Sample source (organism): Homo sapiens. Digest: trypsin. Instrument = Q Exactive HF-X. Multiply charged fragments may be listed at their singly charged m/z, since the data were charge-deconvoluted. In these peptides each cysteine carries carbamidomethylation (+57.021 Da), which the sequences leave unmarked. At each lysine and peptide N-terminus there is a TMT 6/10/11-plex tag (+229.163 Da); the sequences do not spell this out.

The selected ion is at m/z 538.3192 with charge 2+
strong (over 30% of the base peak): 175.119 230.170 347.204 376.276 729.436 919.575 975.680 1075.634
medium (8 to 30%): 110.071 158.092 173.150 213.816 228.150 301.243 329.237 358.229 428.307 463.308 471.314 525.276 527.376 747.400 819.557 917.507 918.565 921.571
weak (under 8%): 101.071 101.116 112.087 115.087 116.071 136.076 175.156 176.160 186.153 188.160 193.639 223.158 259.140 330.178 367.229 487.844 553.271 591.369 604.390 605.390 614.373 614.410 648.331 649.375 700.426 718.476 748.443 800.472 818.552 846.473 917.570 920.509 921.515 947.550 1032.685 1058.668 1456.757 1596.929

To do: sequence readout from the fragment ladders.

From precursor m/z 538.3192 and charge 2+, the neutral mass comes to 1074.624 Da.

Starting from water plus a proton (19.018), the y series reads from the C-terminus:
y1 175.119: +156.101 = R
y3 347.204: +172.085 = maybe A + T; order not shown
y ion 648.331: +301.127 = residues not identified by this step
y ion 747.400: +99.069 = V
The whole peptide (MH+) lies 328.23 above the last y ion, matching V with the terminal +229.16

b ladder (N-terminus first), start = proton (1.007):
b1 329.237: +328.230 = V with the terminal +229.16
b2 428.307: +99.070 = V
b3 527.376: +99.069 = V
b4 614.410: +87.034 = S
b5 729.436: +115.026 = D
b6 800.472: +71.036 = A
Subtracting water and the last b ion from MH+: 257.15 = maybe R + T; order not shown

The complement of y 175.119 lies 101.05 from b 800.472: T

Matched to VVVSDATR, 1074.624 Da calc.

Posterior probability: 0.99
Interpreted peaks:
cleaved tag	230.170
parent+	1075.634
y3+	347.204
y1+	175.119
b5+	729.436
b1+	329.237
b2+	428.307
a1+	301.243
y7+	747.400
y1-NH3+	158.092
b3+	527.376
y6+	648.331
immonium R-NH3	112.087
b6+	800.472
y2-NH3+	259.140
b4+	614.410
y3-NH3+	330.178